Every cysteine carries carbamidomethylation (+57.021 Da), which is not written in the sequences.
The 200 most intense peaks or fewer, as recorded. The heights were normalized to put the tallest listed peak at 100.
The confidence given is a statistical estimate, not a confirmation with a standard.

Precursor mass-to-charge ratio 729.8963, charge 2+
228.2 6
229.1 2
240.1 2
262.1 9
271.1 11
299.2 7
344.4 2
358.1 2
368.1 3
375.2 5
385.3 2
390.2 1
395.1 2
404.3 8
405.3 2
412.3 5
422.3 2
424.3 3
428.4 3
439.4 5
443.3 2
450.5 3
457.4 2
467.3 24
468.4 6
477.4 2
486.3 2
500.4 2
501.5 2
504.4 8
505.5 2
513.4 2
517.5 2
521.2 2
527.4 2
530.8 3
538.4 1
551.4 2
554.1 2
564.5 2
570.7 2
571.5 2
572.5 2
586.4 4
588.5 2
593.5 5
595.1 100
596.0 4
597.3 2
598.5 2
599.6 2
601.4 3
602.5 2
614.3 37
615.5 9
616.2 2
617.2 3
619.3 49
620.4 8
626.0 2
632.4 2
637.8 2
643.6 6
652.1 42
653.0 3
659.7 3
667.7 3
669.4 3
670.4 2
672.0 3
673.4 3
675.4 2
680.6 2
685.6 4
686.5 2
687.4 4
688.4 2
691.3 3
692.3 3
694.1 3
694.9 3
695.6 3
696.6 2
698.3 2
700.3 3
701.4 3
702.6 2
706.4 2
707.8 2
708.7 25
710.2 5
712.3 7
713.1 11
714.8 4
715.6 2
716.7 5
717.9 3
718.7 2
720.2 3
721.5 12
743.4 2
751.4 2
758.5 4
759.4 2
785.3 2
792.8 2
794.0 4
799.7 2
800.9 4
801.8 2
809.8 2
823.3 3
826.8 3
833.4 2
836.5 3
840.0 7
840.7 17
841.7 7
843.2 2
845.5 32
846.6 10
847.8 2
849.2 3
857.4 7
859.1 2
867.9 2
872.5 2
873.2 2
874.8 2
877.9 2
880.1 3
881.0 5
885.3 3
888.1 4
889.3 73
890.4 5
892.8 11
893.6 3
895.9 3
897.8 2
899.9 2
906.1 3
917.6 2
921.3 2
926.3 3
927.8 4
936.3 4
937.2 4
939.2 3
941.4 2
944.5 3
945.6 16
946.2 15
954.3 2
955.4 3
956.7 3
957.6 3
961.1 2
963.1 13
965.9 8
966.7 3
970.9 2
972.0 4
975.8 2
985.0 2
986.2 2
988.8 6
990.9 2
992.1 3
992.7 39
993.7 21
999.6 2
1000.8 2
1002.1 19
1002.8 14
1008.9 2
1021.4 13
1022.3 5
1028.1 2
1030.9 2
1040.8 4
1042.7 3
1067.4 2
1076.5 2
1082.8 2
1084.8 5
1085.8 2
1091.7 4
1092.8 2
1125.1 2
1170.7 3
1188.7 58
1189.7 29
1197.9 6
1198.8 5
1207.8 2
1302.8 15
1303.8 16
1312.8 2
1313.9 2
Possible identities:
1. [Carbamyl]-LNPVFLLDEIDK | good
Mods: carbamylation on the N-terminus | Formula: C67H107N15O21 | Calculated mass: 1457.7766 Da | Matched intensity: 43% | Protein: Lon protease 1 (lon1, P37945) | Position in protein: 414-425 | Measured neutral mass: 1457.778 Da | Order not fixed by the main ion series: none
Marked peaks: 262.1 y2, 271.1 b2, 375.2 y3, 439.4 a4, 467.3 b4, 468.4 b4 M+1, 504.4 y4, 505.5 y4 M+1, 586.4 a5, 595.1 y10^2, 614.3 b5, 615.5 b5 M+1, 619.3 y5, 620.4 y5 M+1, 652.1 y11^2, 845.5 y7, 846.6 y7 M+1, 992.7 y8, 993.7 y8 M+1, 1091.7 y9, 1092.8 y9 M+1, 1170.7 y10-18, 1188.7 y10, 1189.7 y10 M+1, 1302.8 y11, 1312.8 b11, 1313.9 b11 M+1

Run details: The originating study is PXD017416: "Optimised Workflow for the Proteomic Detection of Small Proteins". Taxonomy: Bacillus subtilis subsp. subtilis str. 168. Experimental condition: strain: 168 trp+; material: cells; extract: Lys-C digest; method: LTQ Orbitrap Elite, CID. Fragmentation type: CID. Fragments were measured at unit resolution, so match them within 0.5 m/z.